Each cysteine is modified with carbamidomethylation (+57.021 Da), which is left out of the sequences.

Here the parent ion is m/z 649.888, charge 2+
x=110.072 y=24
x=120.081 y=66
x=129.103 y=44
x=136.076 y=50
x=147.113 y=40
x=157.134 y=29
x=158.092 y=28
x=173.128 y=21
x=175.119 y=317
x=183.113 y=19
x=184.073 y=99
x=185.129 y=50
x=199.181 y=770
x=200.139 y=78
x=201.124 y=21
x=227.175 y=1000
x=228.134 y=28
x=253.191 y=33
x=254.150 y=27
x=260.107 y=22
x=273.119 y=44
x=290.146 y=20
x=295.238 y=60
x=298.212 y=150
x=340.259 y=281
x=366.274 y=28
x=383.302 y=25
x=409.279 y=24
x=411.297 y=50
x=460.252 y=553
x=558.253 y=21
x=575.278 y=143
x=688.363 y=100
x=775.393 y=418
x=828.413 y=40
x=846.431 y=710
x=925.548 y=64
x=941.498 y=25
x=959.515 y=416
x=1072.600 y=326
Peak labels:
y1 +R 175.119
y2 +D 290.146
y4 +GL 460.252
y5 +D 575.278
y6 +I 688.363
y7 +S 775.393
y8 +A 846.431
y9 +L 959.515
y10 +L 1072.600
b2 +LL 227.175
b3 +L 340.259
y1-NH3 158.092
y2-NH3 273.119
y5-NH3 558.253
y8-H2O 828.413
y9-H2O 941.498
a2 199.181
int LA-CO 157.134
int SI-CO 173.128
int SI-H2O 183.113
int LA 185.129
int SI 201.124
int LLA 298.212
int LLLA 411.297
Proposed sequence: LLLLASIDGLDR (99%)
PTMs: none | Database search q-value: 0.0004 | Protein: Protein phosphatase methylesterase 1 (LOC118278094, A0A2H1X4G4) | Taxon: Spodoptera frugiperda

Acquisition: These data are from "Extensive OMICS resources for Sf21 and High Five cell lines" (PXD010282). Species in the dataset: Spodoptera frugiperda and Trichoplusia ni. Recorded for this sample: strain: Sf21; material: cells; extract: tryptic peptides, high pH reversed-phase prefractionated; method: MaxQuant Andromeda peak list, HCD FTMS. Proteolytic enzyme: trypsin. Processing: isotope clusters collapsed and converted to charge 1; other peaks left as measured.